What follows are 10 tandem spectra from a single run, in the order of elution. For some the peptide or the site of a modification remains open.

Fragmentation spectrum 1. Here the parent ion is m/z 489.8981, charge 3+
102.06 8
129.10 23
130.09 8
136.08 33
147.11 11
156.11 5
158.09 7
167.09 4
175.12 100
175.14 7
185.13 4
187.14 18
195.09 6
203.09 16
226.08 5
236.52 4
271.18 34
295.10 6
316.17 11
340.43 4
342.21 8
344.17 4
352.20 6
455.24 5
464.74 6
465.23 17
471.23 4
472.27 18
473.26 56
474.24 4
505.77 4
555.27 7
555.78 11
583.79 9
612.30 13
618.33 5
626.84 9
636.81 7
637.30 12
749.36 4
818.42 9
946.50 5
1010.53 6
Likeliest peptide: ENGGYQDAKEVEK as its M+1 isotope
Confidence in the match: high, 99%
Mods: none
From protein: GreA/GreB family elongation factor (Amuc_0531, B2UNZ9)
Species: Akkermansia muciniphila
Peak labels: 147.11 -> y1 +K, 352.20 -> y6^2, 818.42 -> y7 +D, 946.50 -> y8 +Q, 555.27 -> y9^2 +Y, 583.79 -> y10^2 +G, 612.30 -> y11^2 +G, 129.10 -> y1-H2O, 130.09 -> y1-NH3, 464.74 -> y8-H2O^2, 465.23 -> y8-NH3^2, 226.08 -> b2-H2O, 102.06 -> a1, 136.08 -> imm. Y, 555.78 -> y9^2 isotope

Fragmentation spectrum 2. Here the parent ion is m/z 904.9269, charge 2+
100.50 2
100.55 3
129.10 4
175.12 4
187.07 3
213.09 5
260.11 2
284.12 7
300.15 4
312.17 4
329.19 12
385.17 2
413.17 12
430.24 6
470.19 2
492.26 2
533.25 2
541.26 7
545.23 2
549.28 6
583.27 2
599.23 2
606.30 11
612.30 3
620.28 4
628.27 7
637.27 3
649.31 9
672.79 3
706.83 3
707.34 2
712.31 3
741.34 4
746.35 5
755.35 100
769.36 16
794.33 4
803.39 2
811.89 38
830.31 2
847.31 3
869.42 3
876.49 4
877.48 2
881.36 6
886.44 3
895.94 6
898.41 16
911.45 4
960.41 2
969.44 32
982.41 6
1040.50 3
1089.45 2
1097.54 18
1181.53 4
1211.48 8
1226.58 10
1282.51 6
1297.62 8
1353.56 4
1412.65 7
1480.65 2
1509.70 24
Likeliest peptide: ADIPDAEKAEYGGYPGR
Confidence in the match: high, 99%
Mods: none
Mass error: +0.9 ppm
From protein: TraB/GumN family protein (Amuc_1419, B2UKW9)
Species: Akkermansia muciniphila
Peak labels: 175.12 -> y1 +R, 329.19 -> y3 +PG, 492.26 -> y4 +Y, 549.28 -> y5 +G, 606.30 -> y6 +G, 769.36 -> y7 +Y, 898.41 -> y8 +E, 969.44 -> y9 +A, 1097.54 -> y10 +K, 1226.58 -> y11 +E, 1297.62 -> y12 +A, 649.31 -> y12^2, 1412.65 -> y13 +D, 706.83 -> y13^2, 1509.70 -> y14 +P, 755.35 -> y14^2, 811.89 -> y15^2 +I, 187.07 -> b2 +AD, 300.15 -> b3 +I, 583.27 -> b6 +PDA, 712.31 -> b7 +E, 911.45 -> b9 +KA, 1480.65 -> b14, 312.17 -> y3-NH3, 746.35 -> y14-H2O^2, 803.39 -> y15-NH3^2, 213.09 -> int(PD), 284.12 -> int(PDA), 413.17 -> int(PDAE), 541.26 -> int(PDAEK), 612.30 -> int(PDAEKA)

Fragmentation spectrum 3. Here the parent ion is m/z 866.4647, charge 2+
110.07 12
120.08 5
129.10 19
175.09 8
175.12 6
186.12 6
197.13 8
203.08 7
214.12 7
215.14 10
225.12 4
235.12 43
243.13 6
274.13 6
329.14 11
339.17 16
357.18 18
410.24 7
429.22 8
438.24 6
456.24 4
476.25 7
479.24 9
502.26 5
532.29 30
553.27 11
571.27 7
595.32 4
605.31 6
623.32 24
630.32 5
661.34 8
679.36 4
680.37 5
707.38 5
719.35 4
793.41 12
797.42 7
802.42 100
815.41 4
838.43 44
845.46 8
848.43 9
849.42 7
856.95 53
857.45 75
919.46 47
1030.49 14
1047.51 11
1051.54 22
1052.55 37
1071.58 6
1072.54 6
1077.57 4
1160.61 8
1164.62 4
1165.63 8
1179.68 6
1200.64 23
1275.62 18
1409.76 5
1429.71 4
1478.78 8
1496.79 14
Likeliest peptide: RLFDEIAPLC[Propionamide]AERK
Confidence in the match: very low, 35%
Alternatives: other (medium, 65%)
Peak labels: 1200.64 -> y10, 532.29 -> b4, 845.46 -> b7 +EIA, 1429.71 -> b12, 793.41 -> b13^2 +R, 129.10 -> y1-H2O, 857.45 -> precursor-H2O^2, 120.08 -> imm. F

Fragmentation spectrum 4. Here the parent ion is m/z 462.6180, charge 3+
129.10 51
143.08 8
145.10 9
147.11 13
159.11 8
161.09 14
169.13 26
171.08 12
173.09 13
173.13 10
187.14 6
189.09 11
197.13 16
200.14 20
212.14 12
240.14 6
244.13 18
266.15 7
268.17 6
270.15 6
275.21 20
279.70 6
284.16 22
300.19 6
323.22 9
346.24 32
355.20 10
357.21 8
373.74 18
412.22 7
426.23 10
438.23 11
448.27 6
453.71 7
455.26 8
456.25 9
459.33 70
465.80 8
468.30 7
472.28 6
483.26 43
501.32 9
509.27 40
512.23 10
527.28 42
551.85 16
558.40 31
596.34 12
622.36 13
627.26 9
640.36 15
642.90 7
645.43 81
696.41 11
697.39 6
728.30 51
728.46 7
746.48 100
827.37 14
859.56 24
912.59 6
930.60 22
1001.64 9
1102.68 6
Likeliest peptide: TS[Dehydrated]LTAAITSVLAKK
Confidence in the match: medium, 65%
Alternatives: T[Dehydrated]SLTAAITSVLAKK (very low, 15%); other (very low, 20%)
From protein: Elongation factor Tu (tuf, B2UQY9)
Species: Akkermansia muciniphila
Peak labels (best match): 147.11 -> y1 +K, 275.21 -> y2 +K, 346.24 -> y3 +A, 459.33 -> y4 +L, 558.40 -> y5 +V, 279.70 -> y5^2, 645.43 -> y6 +S, 323.22 -> y6^2, 746.48 -> y7 +T, 373.74 -> y7^2, 859.56 -> y8 +I, 930.60 -> y9 +A, 465.80 -> y9^2, 1001.64 -> y10 +A, 501.32 -> y10^2, 1102.68 -> y11 +T, 551.85 -> y11^2, 642.90 -> y13^2 +S[Dehydrated]L, 171.08 -> b2 +TS[Dehydrated], 284.16 -> b3 +L, 456.25 -> b5 +TA, 527.28 -> b6 +A, 640.36 -> b7 +I, 129.10 -> y1-H2O, 728.46 -> y7-H2O, 912.59 -> y9-H2O, 266.15 -> b3-H2O, 438.23 -> b5-H2O, 509.27 -> b6-H2O, 622.36 -> b7-H2O, 143.08 -> a2, 145.10 -> int(TA-CO), 161.09 -> int(TS-CO), 173.09 -> int(TA), 189.09 -> int(TS), 200.14 -> int(AK), 244.13 -> int(TAA), 300.19 -> int(SVL), 355.20 -> int(S[Dehydrated]LTA), 357.21 -> int(LTAA)

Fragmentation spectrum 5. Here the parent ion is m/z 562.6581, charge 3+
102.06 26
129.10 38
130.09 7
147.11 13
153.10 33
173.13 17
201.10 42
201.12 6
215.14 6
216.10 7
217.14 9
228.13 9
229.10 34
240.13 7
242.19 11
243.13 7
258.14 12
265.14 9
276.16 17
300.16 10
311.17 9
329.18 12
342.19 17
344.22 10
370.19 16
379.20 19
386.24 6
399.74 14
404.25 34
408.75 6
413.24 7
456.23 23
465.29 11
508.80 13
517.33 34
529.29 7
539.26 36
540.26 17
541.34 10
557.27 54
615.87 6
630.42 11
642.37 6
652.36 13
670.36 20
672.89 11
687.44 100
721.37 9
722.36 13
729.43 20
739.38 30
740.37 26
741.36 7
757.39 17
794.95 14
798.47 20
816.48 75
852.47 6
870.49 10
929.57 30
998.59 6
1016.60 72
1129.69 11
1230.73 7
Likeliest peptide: PMLNTLSLEGLLKEK
Confidence in the match: high, 99%
Mods: none
Mass error: +5.4 ppm
From protein: Tetratricopeptide TPR_2 repeat protein (Amuc_0544, B2UP12)
Species: Akkermansia muciniphila
Peak labels: 147.11 -> y1 +K, 276.16 -> y2 +E, 404.25 -> y3 +K, 517.33 -> y4 +L, 630.42 -> y5 +L, 687.44 -> y6 +G, 344.22 -> y6^2, 816.48 -> y7 +E, 408.75 -> y7^2, 929.57 -> y8 +L, 465.29 -> y8^2, 1016.60 -> y9 +S, 508.80 -> y9^2, 1129.69 -> y10 +L, 1230.73 -> y11 +T, 615.87 -> y11^2, 672.89 -> y12^2 +N, 729.43 -> y13^2 +L, 794.95 -> y14^2 +M, 229.10 -> b2 +PM, 342.19 -> b3 +L, 456.23 -> b4 +N, 557.27 -> b5 +T, 670.36 -> b6 +L, 757.39 -> b7 +S, 129.10 -> y1-H2O, 130.09 -> y1-NH3, 258.14 -> y2-H2O, 386.24 -> y3-H2O, 798.47 -> y7-H2O, 399.74 -> y7-H2O^2, 998.59 -> y9-H2O, 539.26 -> b5-H2O, 652.36 -> b6-H2O, 739.38 -> b7-H2O, 740.37 -> b7-NH3, 852.47 -> b8-H2O, 201.10 -> a2, 642.37 -> a6, 173.13 -> int(LS-CO), 201.12 -> int(LS), 215.14 -> int(TL), 216.10 -> int(NT), 228.13 -> int(LN), 242.19 -> int(LK), 243.13 -> int(LE), 300.16 -> int(LEG), 311.17 -> int(LNT-H2O), 329.18 -> int(LNT), 413.24 -> int(LEGL), 102.06 -> imm. E

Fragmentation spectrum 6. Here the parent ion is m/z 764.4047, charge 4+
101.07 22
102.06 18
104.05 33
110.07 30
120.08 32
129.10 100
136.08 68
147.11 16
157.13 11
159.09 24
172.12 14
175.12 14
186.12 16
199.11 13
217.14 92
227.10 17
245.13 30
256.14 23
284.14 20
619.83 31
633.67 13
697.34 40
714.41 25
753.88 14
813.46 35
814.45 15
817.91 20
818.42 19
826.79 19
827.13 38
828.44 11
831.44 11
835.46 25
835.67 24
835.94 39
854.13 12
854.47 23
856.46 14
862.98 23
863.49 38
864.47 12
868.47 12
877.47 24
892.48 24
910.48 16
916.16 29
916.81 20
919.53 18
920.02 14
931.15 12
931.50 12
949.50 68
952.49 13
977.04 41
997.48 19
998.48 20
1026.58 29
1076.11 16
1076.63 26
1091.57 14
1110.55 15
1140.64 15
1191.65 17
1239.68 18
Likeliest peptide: MLEN[Deamidated]SPTEVVDIVGSRVHLVYPVEELK as its M+1 isotope
Confidence in the match: medium, 75%
Alternatives: MLENSPTEVVDIVGSRVHLVYPVEELK as its M+2 isotope (very low, 15%)
From protein: Putative lipoprotein (Amuc_2001, B2UP41)
Species: Akkermansia muciniphila
Peak labels (best match): 147.11 -> y1 +K, 714.41 -> y6, 877.47 -> y7 +Y, 813.46 -> y14^2, 862.98 -> y15^2 +V, 919.53 -> y16^2 +I, 977.04 -> y17^2 +D, 1026.58 -> y18^2 +V, 1076.11 -> y19^2 +V, 1140.64 -> y20^2 +E, 1239.68 -> y22^2 +PT, 826.79 -> y22^3, 245.13 -> b2 +ML, 129.10 -> y1-H2O, 854.47 -> y15-NH3^2, 217.14 -> a2, 102.06 -> imm. E, 104.05 -> imm. M, 110.07 -> imm. H, 136.08 -> imm. Y, 863.49 -> y15^2 isotope

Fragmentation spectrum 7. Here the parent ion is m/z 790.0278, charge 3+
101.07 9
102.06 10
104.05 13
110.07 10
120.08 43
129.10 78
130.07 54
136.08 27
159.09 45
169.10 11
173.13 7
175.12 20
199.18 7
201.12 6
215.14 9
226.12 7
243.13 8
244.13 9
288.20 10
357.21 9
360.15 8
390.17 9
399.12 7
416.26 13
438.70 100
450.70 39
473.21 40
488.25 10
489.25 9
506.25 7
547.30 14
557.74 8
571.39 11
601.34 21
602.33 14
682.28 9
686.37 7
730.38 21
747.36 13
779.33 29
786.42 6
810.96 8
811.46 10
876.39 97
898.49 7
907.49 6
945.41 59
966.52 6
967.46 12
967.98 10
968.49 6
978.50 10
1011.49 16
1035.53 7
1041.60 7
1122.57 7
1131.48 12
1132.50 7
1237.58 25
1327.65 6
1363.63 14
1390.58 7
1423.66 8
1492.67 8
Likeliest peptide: none found

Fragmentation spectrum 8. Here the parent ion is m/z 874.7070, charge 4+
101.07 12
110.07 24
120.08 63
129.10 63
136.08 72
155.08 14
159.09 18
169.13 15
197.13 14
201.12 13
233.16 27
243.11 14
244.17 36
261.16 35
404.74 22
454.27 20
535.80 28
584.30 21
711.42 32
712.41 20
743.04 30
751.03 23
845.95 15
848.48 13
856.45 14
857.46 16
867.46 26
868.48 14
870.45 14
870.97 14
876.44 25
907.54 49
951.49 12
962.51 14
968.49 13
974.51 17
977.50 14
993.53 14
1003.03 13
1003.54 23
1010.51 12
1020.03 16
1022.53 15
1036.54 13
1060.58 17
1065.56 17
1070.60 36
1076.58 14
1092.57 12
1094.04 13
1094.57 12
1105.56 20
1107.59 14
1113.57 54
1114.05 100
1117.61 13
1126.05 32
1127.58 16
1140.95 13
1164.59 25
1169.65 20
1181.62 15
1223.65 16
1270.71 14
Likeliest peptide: GVRLDGLPVYVTPGSCGLGTLSMFLNTC[Propionamide]KAAGVK
Confidence in the match: very low, 35%
Alternatives: other (medium, 65%)
Peak labels: 848.48 -> y8, 962.51 -> y9 +N, 856.45 -> y16^2, 1113.57 -> y22^2, 711.42 -> b7, 404.74 -> b8^2 +P, 907.54 -> b9 +V, 454.27 -> b9^2, 1070.60 -> b10 +Y, 535.80 -> b10^2, 1169.65 -> b11 +V, 1270.71 -> b12 +T, 1020.03 -> b21-NH3^2, 129.10 -> a2, 870.45 -> precursor-NH3^4, 120.08 -> imm. F, 136.08 -> imm. Y

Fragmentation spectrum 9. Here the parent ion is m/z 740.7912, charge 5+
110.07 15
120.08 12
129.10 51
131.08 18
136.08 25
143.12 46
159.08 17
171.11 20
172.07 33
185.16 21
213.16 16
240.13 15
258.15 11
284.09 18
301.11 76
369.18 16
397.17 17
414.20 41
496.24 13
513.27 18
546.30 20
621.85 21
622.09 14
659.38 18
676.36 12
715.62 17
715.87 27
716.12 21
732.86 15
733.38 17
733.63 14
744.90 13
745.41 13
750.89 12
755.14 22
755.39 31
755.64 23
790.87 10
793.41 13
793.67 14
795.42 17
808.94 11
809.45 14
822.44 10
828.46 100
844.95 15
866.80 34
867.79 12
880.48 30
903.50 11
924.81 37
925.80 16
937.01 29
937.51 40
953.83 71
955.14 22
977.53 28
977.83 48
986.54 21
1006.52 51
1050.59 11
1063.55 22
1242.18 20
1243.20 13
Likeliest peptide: GNELVGLSASC[Propionamide]DPSAQKVLAVTHTMISRFLEQAR
Confidence in the match: very low, 35%
Alternatives: other (medium, 65%)
Peak labels: 676.36 -> y11^2, 744.90 -> y12^2 +H, 795.42 -> y13^2 +T, 844.95 -> y14^2 +V, 880.48 -> y15^2 +A, 937.01 -> y16^2 +L, 986.54 -> y17^2 +V, 1050.59 -> y18^2 +K, 1242.18 -> y22^2, 828.46 -> y22^3, 866.80 -> y23^3 +D, 924.81 -> y24^3 +C[Propionamide], 953.83 -> y25^3 +S, 172.07 -> b2 +GN, 301.11 -> b3 +E, 414.20 -> b4 +L, 513.27 -> b5 +V, 1006.52 -> b20^2, 745.41 -> y6-H2O, 977.53 -> y17-H2O^2, 284.09 -> b3-NH3, 397.17 -> b4-NH3, 496.24 -> b5-NH3, 131.08 -> int(SA-CO), 143.12 -> int(GL-CO), 159.08 -> int(SA), 171.11 -> int(GL), 185.16 -> int(LV-CO), 213.16 -> int(LV), 240.13 -> int(GLS-H2O), 258.15 -> int(GLS), 546.30 -> int(RFLE), 110.07 -> imm. H, 120.08 -> imm. F, 937.51 -> y16^2 isotope

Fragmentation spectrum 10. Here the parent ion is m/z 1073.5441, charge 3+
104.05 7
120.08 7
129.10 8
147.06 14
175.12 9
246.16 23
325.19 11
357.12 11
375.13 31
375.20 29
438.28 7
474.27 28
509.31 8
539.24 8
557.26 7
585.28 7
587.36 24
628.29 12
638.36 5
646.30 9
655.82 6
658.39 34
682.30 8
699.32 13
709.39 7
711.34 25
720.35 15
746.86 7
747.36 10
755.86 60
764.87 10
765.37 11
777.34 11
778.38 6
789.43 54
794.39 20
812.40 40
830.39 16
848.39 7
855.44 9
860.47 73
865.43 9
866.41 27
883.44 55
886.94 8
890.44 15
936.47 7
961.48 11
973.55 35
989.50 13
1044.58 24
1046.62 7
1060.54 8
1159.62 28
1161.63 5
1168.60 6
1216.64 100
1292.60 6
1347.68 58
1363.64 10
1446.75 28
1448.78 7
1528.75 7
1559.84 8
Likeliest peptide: EAC[Propionamide]PLNLAPTSSTTAMLVMGDALAMALVEAR
Confidence in the match: medium, 70%
Alternatives: other (very low, 30%)
Peak labels: 175.12 -> y1 +R, 246.16 -> y2 +A, 375.20 -> y3 +E, 474.27 -> y4 +V, 587.36 -> y5 +L, 658.39 -> y6 +A, 789.43 -> y7 +M, 860.47 -> y8 +A, 973.55 -> y9 +L, 1044.58 -> y10 +A, 1159.62 -> y11 +D, 1216.64 -> y12 +G, 1347.68 -> y13 +M, 1446.75 -> y14 +V, 1559.84 -> y15 +L, 1168.60 -> y23^2, 375.13 -> b3 +EAC[Propionamide], 585.28 -> b5 +PL, 699.32 -> b6 +N, 812.40 -> b7 +L, 883.44 -> b8 +A, 1528.75 -> b15, 1060.54 -> y21-H2O^2, 357.12 -> b3-H2O, 682.30 -> b6-NH3, 794.39 -> b7-H2O, 865.43 -> b8-H2O, 866.41 -> b8-NH3, 855.44 -> a8, 325.19 -> int(PLN), 509.31 -> int(PLNLA), 104.05 -> imm. M

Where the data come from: The material is from Akkermansia muciniphila ATCC BAA-835. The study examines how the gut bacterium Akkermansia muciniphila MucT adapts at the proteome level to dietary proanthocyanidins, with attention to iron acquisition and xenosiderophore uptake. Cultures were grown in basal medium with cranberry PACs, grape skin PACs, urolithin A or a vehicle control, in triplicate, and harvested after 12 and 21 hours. The sample: strain: MucT (ATCC BAA-835); material: cells; medium: basal medium; treatment: vehicle control; time: 12 h. Enzyme: trypsin. Spectra were acquired by HCD fragmentation; the instrument was Orbitrap Exploris 480.